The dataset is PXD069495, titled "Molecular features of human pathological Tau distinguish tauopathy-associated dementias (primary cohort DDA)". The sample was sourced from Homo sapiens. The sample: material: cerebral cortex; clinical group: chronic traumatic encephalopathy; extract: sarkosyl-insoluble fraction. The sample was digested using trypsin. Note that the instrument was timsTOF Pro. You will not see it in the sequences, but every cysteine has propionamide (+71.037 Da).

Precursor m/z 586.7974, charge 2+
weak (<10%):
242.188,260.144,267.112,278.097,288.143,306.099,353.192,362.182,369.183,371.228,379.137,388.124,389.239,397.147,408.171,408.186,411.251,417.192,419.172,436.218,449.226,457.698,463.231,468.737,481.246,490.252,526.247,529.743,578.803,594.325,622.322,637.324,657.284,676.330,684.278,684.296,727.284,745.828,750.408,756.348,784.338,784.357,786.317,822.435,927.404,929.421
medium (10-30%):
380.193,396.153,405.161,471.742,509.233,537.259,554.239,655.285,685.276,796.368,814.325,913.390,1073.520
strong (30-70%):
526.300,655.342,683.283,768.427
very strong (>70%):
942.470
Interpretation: VMCIEHEIK (99%)
Formula: C50H85N13O15S2
Matched intensity: 63%
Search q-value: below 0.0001
Species: Homo sapiens
Neutral mass: 1171.580 Da
Residues the ladder does not order: I8-K9
Annotated peaks:
m/z 242.188: y2-H2O
m/z 362.182: internal IEH-H2O
m/z 371.228: y3-H2O
m/z 380.193: internal IEH
m/z 389.239: y3
m/z 396.153: internal EHE
m/z 405.161: b3
m/z 463.231: y7-NH3^2+
m/z 471.742: y7^2+
m/z 509.233: internal IEHE
m/z 526.300: y4
m/z 537.259: y8^2+
m/z 554.239: internal CIEH
m/z 637.324: y5-H2O
m/z 655.342: y5
m/z 750.408: y6-H2O
m/z 768.427: y6
m/z 784.357: b6
m/z 913.390: b7
m/z 942.470: y7
m/z 1073.520: y8